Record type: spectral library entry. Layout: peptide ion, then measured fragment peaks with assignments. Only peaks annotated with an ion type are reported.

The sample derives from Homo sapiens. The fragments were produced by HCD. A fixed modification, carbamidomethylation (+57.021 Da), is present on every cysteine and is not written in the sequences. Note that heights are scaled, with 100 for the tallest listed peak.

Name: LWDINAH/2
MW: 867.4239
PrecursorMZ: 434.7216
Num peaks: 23
110.073 26 imm(H)
156.078 84 y1
159.093 21 imm(W)
186.089 3 internal NA
201.125 10 internal DI-CO
209.106 3 y2-H2O
227.116 31 y2
229.120 4 internal DI
272.178 53 a2
300.173 19 b2
302.116 10 internal WD
324.134 4 y3-NH3
341.161 27 y3
343.164 25 internal DIN
369.668 18 y6-NH3^2
414.201 15 internal DINA
437.219 3 y4-NH3
454.245 23 y4
551.261 4 y5-H2O
552.247 10 y5-NH3
569.274 100 y5
738.326 9 y6-NH3
755.351 37 y6
Reliability: secure, 99%

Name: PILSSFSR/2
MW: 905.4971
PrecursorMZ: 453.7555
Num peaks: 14
120.081 1 imm(F)
158.092 1 y1-NH3
175.119 4 y1
183.149 65 a2
211.144 27 b2
245.124 2 y2-NH3
324.228 3 b3
392.193 2 y3-NH3
409.219 2 y3
496.252 6 y4
583.284 37 y5
678.357 6 y6-H2O
696.367 100 y6
809.451 24 y7
Reliability: secure, 99%

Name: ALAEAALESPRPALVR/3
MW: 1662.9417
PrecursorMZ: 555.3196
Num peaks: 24
157.133 83 a2
158.092 3 y1-NH3
173.092 14 internal AE-CO
175.119 42 y1
185.128 51 b2
201.086 23 internal AE
256.165 10 b3
272.123 16 internal AEA
314.170 3 internal LAE
330.165 3 internal LES
343.160 6 internal AEAA
385.207 4 b4
404.760 4 y7^2
448.277 22 y8^2
512.797 7 y9^2
569.340 11 y10^2
604.858 27 y11^2
695.891 6 b14^2
704.897 44 y13^2
740.416 100 y14^2
791.488 8 y7-NH3
878.517 9 y8-NH3
1007.558 10 y9-NH3
1120.644 3 y10-NH3
Reliability: secure, 99%

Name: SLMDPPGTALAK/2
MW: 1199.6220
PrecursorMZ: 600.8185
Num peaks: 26
127.087 7 internal PG-CO
129.102 5 y1-H2O
130.086 3 y1-NH3
147.113 5 y1
155.082 14 internal PG
173.129 57 a2
201.123 39 b2
218.149 2 y2
219.079 2 internal MD-CO
247.075 8 internal MD
329.199 2 y7^2
332.163 3 b3
353.182 2 internal PPGT
360.158 2 internal LMD
377.727 38 y8^2
402.269 2 y4
424.219 2 internal PPGTA
447.191 5 b4
511.290 2 internal PGTALA
537.305 4 internal PPGTAL
560.342 5 y6
657.393 17 y7
736.435 5 y8-H2O
754.446 100 y8
869.472 13 y9
1000.515 8 y10
Reliability: secure, 99%